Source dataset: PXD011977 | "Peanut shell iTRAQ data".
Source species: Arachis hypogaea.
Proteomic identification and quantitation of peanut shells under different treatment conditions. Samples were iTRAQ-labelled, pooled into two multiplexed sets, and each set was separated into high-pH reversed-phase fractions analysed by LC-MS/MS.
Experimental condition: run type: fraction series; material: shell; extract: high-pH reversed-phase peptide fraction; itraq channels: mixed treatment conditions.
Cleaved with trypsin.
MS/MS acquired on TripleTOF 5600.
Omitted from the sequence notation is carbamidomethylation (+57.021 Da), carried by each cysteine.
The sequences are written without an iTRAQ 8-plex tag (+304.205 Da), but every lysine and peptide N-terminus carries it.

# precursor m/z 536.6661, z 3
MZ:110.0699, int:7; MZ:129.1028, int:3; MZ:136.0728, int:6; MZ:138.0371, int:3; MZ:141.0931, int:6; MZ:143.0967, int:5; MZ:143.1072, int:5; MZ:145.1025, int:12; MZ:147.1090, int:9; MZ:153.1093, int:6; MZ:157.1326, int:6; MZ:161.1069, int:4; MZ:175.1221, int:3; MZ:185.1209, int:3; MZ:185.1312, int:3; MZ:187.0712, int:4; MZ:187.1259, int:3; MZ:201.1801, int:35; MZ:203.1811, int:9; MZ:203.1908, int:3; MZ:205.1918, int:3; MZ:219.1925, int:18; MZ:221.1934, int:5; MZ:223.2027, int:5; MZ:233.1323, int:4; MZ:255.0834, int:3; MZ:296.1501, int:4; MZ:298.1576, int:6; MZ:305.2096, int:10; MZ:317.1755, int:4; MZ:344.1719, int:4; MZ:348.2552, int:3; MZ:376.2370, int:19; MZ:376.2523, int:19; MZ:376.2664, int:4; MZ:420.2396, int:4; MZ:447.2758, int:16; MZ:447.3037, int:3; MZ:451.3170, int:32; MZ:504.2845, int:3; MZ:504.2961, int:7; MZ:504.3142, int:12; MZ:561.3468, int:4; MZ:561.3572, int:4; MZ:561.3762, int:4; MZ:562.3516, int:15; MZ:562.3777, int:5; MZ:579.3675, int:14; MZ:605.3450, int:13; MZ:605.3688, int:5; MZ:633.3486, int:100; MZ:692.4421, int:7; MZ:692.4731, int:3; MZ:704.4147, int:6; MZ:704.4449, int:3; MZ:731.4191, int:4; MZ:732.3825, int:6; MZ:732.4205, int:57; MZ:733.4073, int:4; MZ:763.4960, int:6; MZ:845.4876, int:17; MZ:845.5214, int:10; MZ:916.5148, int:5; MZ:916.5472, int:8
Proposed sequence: AAGEVLALQK (confidence 0.99)
Backbone bonds with an ion: 8 of 9; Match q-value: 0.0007; Neutral mass: 1606.976 Da; Stretches of unproven order: A2-G3
Interpreted peaks: internal-GE 187.0712, a1 348.2552, b1 376.2523, y1 451.3170, b3 504.3142, y2-NH3 562.3516, y2 579.3675, b4 633.3486, y3 692.4731, b5 732.4205, y4 763.4960, b6 845.4876, b7 916.5472